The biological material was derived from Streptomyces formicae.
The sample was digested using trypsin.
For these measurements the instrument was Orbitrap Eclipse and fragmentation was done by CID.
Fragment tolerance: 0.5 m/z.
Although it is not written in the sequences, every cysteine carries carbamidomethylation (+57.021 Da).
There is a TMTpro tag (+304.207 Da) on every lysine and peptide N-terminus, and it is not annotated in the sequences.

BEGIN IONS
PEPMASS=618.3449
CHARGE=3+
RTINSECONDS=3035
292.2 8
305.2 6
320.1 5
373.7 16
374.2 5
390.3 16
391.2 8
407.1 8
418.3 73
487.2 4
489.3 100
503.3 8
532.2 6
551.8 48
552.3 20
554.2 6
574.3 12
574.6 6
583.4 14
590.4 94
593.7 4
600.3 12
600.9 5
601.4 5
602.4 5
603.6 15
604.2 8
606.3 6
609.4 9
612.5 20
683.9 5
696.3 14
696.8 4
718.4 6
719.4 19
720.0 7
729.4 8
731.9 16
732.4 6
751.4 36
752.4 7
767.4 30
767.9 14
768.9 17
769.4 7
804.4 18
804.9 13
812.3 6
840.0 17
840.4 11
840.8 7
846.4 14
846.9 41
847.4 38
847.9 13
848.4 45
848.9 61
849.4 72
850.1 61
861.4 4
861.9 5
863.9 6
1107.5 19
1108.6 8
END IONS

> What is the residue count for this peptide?
Number of residues: 15.

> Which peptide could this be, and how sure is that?
LATRPSGDTYAVAAR
Confidence: 99%

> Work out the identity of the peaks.
373.7 [b4²⁺] | 390.3 [a1] | 418.3 [b1] | 487.2 [y5] | 489.3 [b2] | 551.8 [b8²⁺] | 554.2 [y11²⁺] | 590.4 [b3] | 612.5 [parent-H2O³⁺] | 683.9 [b10²⁺] | 719.4 [b11²⁺] | 729.4 [b4-NH3] | 751.4 [y7] | 752.4 [y7 isotope] | 768.9 [b12²⁺] | 804.4 [b13²⁺] | 840.0 [b14²⁺] | 1107.5 [y11] | 1108.6 [y11 isotope]

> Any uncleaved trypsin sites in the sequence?
There are none.